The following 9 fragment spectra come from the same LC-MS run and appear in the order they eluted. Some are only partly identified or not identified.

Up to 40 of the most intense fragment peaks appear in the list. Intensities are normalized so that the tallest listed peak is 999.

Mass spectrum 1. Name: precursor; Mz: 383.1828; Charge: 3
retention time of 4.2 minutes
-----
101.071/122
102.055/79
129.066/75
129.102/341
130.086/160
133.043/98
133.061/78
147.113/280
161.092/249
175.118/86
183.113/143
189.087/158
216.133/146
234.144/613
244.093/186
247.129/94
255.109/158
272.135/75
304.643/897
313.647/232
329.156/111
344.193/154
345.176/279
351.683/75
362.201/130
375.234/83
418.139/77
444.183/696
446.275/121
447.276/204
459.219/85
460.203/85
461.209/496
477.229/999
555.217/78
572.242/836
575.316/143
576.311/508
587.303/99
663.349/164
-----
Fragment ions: 101.071 Q immonium | 129.102 y1-H2O | 130.086 y1-NH3 | 147.113 y1 | 216.133 y2-H2O | 234.144 y2 | 244.093 DQ internal | 255.109 b2-NH3 | 272.135 b2 | 329.156 b3 | 344.193 y3-H2O | 345.176 y3-NH3 | 362.201 y3 | 444.183 b4 | 459.219 y4-H2O | 460.203 y4-NH3 | 477.229 y4 | 555.217 b5-NH3 | 572.242 b5
Best match: DRGDQVDQSK
Probability: 99%
Mass error: +0.0 ppm
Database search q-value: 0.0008
From protein: COP1-interacting protein 7 (AXG93_3544s1010, A0A176VPS5)

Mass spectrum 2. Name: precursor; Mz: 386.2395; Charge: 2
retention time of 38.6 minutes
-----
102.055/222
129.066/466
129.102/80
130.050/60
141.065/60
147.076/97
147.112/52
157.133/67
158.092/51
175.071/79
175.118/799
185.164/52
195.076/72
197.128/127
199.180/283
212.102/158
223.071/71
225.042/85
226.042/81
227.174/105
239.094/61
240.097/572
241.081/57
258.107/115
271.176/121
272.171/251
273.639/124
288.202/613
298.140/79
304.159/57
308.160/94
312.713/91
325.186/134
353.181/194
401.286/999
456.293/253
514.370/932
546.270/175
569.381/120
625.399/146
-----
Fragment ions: 102.055 E immonium | 129.066 b2 | 158.092 y1-NH3 | 175.118 y1 | 199.180 LI-CO internal | 227.174 LI internal | 240.097 b3-H2O | 258.107 b3 | 271.176 y2-NH3 | 288.202 y2 | 353.181 b4-H2O | 401.286 y3 | 514.370 y4 | 625.399 y5-H2O
Best match: AGELIIR
Probability: 95%
Mass error: -0.8 ppm
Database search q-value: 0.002

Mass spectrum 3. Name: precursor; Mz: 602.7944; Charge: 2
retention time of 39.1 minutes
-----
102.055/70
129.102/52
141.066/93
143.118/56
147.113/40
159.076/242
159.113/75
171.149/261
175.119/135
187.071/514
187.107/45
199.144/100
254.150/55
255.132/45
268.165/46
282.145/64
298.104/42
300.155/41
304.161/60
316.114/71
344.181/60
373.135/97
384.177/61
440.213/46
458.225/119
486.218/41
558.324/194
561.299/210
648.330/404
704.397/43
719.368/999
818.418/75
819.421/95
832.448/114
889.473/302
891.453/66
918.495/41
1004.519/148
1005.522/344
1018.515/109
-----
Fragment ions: 102.055 E immonium | 159.076 a2 | 175.119 y1 | 187.071 b2 | 282.145 EGI-H2O internal | 298.104 b3-H2O | 300.155 EGI internal | 304.161 y2 | 316.114 b3 | 373.135 b4 | 458.225 a5 | 486.218 b5 | 561.299 y5 | 648.330 y6 | 719.368 y7 | 832.448 y8 | 889.473 y9 | 1018.515 y10
Best match: GEEGIASGSLER
Probability: 99%
Mass error: +0.9 ppm
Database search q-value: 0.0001

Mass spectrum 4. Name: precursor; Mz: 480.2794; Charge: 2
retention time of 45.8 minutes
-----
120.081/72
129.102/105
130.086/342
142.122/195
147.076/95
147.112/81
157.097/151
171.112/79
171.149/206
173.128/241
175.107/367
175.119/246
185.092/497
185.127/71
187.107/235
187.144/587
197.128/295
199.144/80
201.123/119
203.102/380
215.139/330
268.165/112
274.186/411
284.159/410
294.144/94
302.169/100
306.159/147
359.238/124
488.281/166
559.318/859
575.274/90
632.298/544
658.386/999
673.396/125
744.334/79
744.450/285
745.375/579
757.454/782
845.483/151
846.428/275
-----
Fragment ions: 171.112 VA internal | 171.149 VV-CO internal | 173.128 TV-CO internal | 175.107 a2 | 175.119 y1 | 185.092 b2-H2O | 185.127 IA internal | 199.144 VV internal | 201.123 TV internal | 203.102 b2 | 284.159 b3-H2O | 302.169 b3 | 359.238 y3 | 488.281 y4 | 559.318 y5 | 658.386 y6 | 757.454 y7
Best match: TTVVAEIAR
Probability: 99%
Mass error: -0.5 ppm
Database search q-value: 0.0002
From protein: indole-3-glycerol-phosphate synthase (AXG93_4625s1110, A0A176VV28)

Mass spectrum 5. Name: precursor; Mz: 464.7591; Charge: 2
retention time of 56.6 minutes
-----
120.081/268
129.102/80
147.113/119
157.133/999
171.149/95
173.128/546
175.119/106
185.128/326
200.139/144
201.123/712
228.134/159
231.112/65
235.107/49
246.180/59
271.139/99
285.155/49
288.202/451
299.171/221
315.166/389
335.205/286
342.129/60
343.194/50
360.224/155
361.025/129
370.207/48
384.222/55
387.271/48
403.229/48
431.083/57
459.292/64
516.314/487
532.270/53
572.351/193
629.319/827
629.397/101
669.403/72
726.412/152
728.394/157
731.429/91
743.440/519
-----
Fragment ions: 173.128 a2 | 175.119 y1 | 201.123 b2 | 288.202 y2 | 315.166 y5 2+ | 342.129 PED internal | 403.229 y3 | 532.270 y4 | 629.319 y5 | 728.394 y6
Best match: SLVPEDLR
Probability: 99%
Mass error: +1.2 ppm
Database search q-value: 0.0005
From protein: Sec-independent protein translocase protein TATB, chloroplastic (AXG93_3472s1130, A0A176WMV6)
Likely interfering peptide: ALNLGVNVK, 2+, precursor 464.29. Ions: 147.113 y1 | 185.128 b2 | 246.180 y2 | 299.171 b3 | 360.224 y3 | 459.292 y4 | 516.314 y5 | 629.397 y6 | 743.440 y7

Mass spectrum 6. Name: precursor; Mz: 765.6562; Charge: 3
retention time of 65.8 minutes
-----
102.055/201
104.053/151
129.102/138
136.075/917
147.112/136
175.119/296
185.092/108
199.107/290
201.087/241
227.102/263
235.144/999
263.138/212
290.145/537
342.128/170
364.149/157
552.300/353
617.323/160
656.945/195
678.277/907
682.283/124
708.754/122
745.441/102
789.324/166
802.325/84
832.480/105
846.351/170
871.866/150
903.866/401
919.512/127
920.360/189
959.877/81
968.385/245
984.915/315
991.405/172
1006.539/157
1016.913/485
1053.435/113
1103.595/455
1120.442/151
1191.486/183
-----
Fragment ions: 102.055 E immonium | 104.053 M immonium | 136.075 Y immonium | 175.119 y1 | 199.107 PE-CO internal | 227.102 PE internal | 235.144 a2 | 263.138 b2 | 290.145 y2 | 342.128 PED internal | 617.323 y5 | 678.277 y17 3+ | 682.283 y11 2+ | 802.325 y13-NH3 2+ | 846.351 y14 2+ | 871.866 y15-CH4SO 2+ | 903.866 y15 2+ | 959.877 y16-NH3 2+ | 968.385 y16 2+ | 984.915 y17-CH4SO 2+ | 1016.913 y17 2+
Best match: YVPEDAQETHDM[Oxidation]MDVLDDR
Probability: 55%
Other candidates: YVPEDAQETHDMM[Oxidation]DVLDDR (prob. 35%)
The fragments leave the site open.
Likely interfering peptide: KESADEEMAEAPSSSGTIDLVK, 3+, precursor 765.36. Ions: 147.112 y1 | 745.441 y7 | 789.324 b7 | 832.480 y8 | 919.512 y9 | 920.360 b8 | 991.405 b9 | 1006.539 y10 | 1103.595 y11 | 1120.442 b10 | 1191.486 b11

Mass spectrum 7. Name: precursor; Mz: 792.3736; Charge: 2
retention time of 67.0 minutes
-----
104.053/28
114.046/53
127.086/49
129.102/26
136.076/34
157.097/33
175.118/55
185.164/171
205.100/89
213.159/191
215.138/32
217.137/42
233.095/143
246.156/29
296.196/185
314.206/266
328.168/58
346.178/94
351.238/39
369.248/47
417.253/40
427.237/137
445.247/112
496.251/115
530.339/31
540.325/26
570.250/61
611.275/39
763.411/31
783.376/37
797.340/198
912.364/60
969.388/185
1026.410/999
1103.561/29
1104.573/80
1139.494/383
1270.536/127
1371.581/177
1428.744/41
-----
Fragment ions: 104.053 M immonium | 136.076 Y immonium | 175.118 y1 | 185.164 a2 | 205.100 TM-CO internal | 213.159 b2 | 215.138 LT internal | 233.095 TM internal | 246.156 y2 | 296.196 b3-H2O | 314.206 b3 | 328.168 LTM-H2O internal | 346.178 LTM internal | 417.253 a4 | 427.237 b4-H2O | 445.247 b4 | 496.251 y4 | 540.325 b5-H2O | 570.250 y11 2+ | 611.275 y5 | 797.340 y7 | 912.364 y8 | 969.388 y9 | 1026.410 y10 | 1139.494 y11 | 1270.536 y12 | 1371.581 y13
Best match: VLTMIGGDGEDSYAR
Probability: 99%
Mass error: +1.8 ppm
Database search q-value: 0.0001
From protein: Uncharacterized protein (AXG93_1104s1080, A0A176WNP7)

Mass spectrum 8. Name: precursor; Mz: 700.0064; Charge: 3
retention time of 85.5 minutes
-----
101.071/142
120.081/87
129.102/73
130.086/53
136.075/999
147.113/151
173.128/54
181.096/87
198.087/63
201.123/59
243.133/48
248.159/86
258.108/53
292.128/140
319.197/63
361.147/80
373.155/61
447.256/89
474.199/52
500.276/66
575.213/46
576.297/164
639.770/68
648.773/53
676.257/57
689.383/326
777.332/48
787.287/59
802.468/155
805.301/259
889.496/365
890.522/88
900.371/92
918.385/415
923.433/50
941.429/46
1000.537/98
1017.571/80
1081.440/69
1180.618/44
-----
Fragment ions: 101.071 Q immonium | 129.102 y1-H2O | 130.086 y1-NH3 | 136.075 Y immonium | 147.113 y1 | 173.128 SL-CO internal | 181.096 b2-H2O | 201.123 SL internal | 243.133 EI internal | 248.159 y2 | 258.108 EQ internal | 292.128 YQ internal | 319.197 y3 | 373.155 PQM[Oxidation] internal | 447.256 y4 | 474.199 b4 | 500.276 y9-H2O 2+ | 575.213 PQM[Oxidation]SD internal | 576.297 y5 | 676.257 b6 | 689.383 y6 | 787.287 b7-H2O | 802.468 y7 | 805.301 b7 | 889.496 y8 | 900.371 b8-H2O | 918.385 b8 | 1000.537 y9-NH3 | 1081.440 b9 | 1180.618 y10
Best match: TPQM[Oxidation]SDEIYQSLLEQATK
Probability: 98%
Mass error: +1.8 ppm
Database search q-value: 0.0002
From protein: Lipocalin/cytosolic fatty-acid binding domain-containing protein (AXG93_2338s1040, A0A176VK44)

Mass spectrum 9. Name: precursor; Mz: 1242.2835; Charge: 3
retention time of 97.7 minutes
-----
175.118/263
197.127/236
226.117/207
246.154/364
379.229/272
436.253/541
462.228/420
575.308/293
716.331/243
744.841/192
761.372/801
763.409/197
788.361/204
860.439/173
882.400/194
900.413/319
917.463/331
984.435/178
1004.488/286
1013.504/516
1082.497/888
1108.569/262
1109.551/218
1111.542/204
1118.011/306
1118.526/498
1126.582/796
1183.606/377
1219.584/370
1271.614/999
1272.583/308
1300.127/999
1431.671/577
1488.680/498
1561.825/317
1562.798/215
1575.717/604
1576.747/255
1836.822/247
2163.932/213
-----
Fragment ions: 175.118 y1 | 197.127 PV internal | 226.117 PQ internal | 246.154 y2 | 379.229 PPLA internal | 462.228 y4 | 575.308 y5 | 716.331 y14 2+ | 744.841 y15 2+ | 761.372 y7 | 788.361 y16 2+ | 860.439 y8 | 882.400 b10-H2O | 900.413 b10 | 917.463 y9 | 984.435 y20 2+ | 1004.488 y10 | 1013.504 b11 | 1082.497 y22 2+ | 1108.569 b12-H2O | 1109.551 b12-NH3 | 1118.011 y23 2+ | 1118.526 y11 | 1126.582 b12 | 1183.606 b13 | 1219.584 y12 | 1271.614 y26 2+ | 1300.127 y27 2+ | 1431.671 y14 | 1488.680 y15 | 1561.825 b17 | 1575.717 y16 | 1836.822 y19
Best match: GGPQFGADGLLIGPPLAPVMGGFSGPDTNSGVGELSEAR
Probability: 99%
Mass error: +2.3 ppm
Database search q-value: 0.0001

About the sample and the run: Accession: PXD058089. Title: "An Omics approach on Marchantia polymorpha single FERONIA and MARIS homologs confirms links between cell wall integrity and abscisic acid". Sample: Marchantia polymorpha. Recorded for this sample: run type: fraction series; material: thallus with rhizoids; pooled conditions: Tak-1, Tak-2, Mpfer-1, Mpmri-1; extract: strong cation exchange fractionation; fraction: SCX fraction 5. Digest: trypsin. These are HCD spectra acquired on Q Exactive Plus.